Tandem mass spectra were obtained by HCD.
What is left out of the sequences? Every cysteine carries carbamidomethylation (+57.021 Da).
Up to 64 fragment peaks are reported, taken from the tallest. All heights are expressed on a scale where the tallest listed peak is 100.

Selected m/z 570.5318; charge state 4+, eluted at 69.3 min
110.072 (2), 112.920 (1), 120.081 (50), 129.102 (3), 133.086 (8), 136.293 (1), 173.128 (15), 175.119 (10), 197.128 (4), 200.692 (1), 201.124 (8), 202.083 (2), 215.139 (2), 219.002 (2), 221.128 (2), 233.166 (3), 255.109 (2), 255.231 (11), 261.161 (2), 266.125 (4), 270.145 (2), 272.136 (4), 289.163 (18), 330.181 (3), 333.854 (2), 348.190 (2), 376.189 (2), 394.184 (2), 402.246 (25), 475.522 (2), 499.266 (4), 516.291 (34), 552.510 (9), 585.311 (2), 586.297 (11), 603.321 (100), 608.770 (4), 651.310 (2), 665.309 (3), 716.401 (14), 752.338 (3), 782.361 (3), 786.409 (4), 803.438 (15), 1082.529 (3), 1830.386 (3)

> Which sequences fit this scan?
1. AGHQDKDTTFDLFSISNINR, 99%

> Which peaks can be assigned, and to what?
175.12: y1; 289.16: y2; 402.25: y3; 516.29: y4; 603.32: y5; 716.40: y6; 803.44: y7; 266.13: b3; 394.18: b4; 255.11: b5 2+; 752.34: b7; 608.77: b11 2+; 665.31: b12 2+; 782.36: b14 2+; 272.14: y2-NH3; 499.27: y4-NH3; 585.31: y5-H2O; 586.30: y5-NH3; 786.41: y7-NH3; 173.13: internal-SI-CO; 201.12: internal-SI; 202.08: internal-SN; 233.17: internal-LF-CO; 261.16: internal-LF; 330.18: internal-LFS-H2O; 348.19: internal-LFS; 376.19: internal-FDL; 110.07: immonium H; 120.08: immonium F

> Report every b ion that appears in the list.
b3, b4, b5, b7, b11, b12 and b14.